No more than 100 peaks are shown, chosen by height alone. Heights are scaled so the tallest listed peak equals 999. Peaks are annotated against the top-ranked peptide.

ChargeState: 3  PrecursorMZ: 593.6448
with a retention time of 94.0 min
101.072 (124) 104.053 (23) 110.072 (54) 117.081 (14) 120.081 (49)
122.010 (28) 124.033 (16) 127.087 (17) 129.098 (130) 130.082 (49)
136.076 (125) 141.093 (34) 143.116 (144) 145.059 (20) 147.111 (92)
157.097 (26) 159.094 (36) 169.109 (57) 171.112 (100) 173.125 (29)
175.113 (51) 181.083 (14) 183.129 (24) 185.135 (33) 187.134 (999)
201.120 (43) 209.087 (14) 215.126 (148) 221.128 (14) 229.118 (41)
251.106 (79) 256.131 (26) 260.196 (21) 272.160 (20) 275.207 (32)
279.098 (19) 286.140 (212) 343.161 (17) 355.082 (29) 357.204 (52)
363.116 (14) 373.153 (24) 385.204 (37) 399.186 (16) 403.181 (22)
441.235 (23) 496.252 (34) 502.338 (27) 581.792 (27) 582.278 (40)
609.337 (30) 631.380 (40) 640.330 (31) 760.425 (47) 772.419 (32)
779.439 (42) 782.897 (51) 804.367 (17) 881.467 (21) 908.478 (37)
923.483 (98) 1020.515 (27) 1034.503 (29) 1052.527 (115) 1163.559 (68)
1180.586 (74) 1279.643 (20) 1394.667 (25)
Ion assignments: 147.111 is y1 +K, 275.207 is y2 +K, 502.338 is y4 +NL, 631.380 is y5 +E, 760.425 is y6 +E, 923.483 is y7 +Y, 1052.527 is y8 +E, 1180.586 is y9 +Q, 1279.643 is y10 +V, 640.330 is y10^2, 1394.667 is y11 +D, 782.897 is y13^2 +GL, 272.160 is b3 +TIG, 1034.503 is y8-H2O, 1163.559 is y9-NH3, 581.792 is y9-H2O^2, 582.278 is y9-NH3^2, 286.140 is int(GLD), 343.161 is int(DVQ), 101.072 is immonium Q, 136.076 is immonium Y
Sequence: TIGLDVQEYEENLKK
Match probability: 0.99
Modified residues: none | Error: +1.6 ppm | Matched intensity: 32% | Neutral mass: 1777.913 Da | Stretches of unproven order: T1-I2, N12-L13
Apparently also in the isolation window: DYEGLISAYR, charge 2, m/z 593.79; its peaks: 279.098 is b2, 496.252 is y4, 609.337 is y5, 779.439 is y7, 908.478 is y8

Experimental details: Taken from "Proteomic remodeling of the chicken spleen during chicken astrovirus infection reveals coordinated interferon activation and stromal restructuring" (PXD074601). Species: Gallus gallus. Experimental condition: strain: specific-pathogen-free White Leghorn; material: spleen; time: 4 days post-infection. The peptides come from proteins digested with trypsin. Instrument | Q Exactive.